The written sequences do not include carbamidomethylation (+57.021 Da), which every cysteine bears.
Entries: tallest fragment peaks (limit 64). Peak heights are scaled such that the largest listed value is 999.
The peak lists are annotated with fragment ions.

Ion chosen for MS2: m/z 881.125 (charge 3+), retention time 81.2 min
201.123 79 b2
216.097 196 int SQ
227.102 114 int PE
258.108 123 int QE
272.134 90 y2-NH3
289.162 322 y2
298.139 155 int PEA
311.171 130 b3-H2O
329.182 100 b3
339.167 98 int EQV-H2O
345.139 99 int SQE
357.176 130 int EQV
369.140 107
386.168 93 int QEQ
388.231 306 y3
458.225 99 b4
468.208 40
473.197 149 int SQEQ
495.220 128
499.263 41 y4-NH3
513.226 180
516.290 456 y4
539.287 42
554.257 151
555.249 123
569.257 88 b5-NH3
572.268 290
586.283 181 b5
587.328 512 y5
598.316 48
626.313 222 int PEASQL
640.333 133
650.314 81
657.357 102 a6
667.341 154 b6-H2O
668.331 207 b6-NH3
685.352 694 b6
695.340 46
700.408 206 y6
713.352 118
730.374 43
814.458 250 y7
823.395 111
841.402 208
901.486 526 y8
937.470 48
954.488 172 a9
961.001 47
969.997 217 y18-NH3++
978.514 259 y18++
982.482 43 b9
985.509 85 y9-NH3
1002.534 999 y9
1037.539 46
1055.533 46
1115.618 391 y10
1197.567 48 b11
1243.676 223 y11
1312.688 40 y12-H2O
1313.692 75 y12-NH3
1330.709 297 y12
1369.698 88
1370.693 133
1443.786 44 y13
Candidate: ISQEQVPEASQLSQLTSNLAQVNR isolated at M+1, probability 0.90
Chemical formula: C110H186N34O41
Theoretical neutral mass: 2639.3515 Da
Species: Homo sapiens

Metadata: In terms of species, the sample is from Homo sapiens. Proteins were subjected to digestion with trypsin. Fragmentation | HCD.